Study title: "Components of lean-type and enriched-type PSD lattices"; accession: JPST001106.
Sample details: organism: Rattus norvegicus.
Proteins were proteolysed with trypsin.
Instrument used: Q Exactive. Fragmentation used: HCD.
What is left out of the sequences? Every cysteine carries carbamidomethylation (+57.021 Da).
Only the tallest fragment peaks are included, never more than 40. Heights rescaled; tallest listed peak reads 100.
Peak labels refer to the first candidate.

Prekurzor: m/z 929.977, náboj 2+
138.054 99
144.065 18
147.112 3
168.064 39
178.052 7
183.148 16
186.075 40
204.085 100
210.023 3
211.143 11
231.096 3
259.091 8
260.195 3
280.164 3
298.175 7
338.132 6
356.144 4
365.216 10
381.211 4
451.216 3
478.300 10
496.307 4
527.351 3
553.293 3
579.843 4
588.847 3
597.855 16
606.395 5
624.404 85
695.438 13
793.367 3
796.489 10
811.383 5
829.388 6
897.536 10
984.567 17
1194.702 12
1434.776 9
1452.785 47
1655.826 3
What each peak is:
204.085	oxonium HexNAc
138.054	oxonium HexNAc fragment
624.404	y6
1452.785	Y0
186.075	oxonium HexNAc-H2O
168.064	oxonium HexNAc-2H2O
144.065	oxonium HexNAc fragment
984.567	y10
597.855	y12 2+
183.148	internal PL-CO
695.438	y7
1194.702	y12
211.143	internal PL
796.489	y8
365.216	internal PPAV
478.300	internal PPAVI
897.536	y9
259.091	b2
298.175	internal PLS
829.388	b8
338.132	b3-H2O
811.383	b8-H2O
356.144	b3
280.164	internal PLS-H2O
231.096	a2
588.847	y12-H2O 2+
527.351	y5
260.195	y2
147.112	y1
451.216	b4-H2O
Top candidate: EEPLSTTAPPAVIK with O-linked sugar of composition HexNAc2 (+406.159 Da) (unlocalised) - 0.90
Neutral mass: 1857.939 Da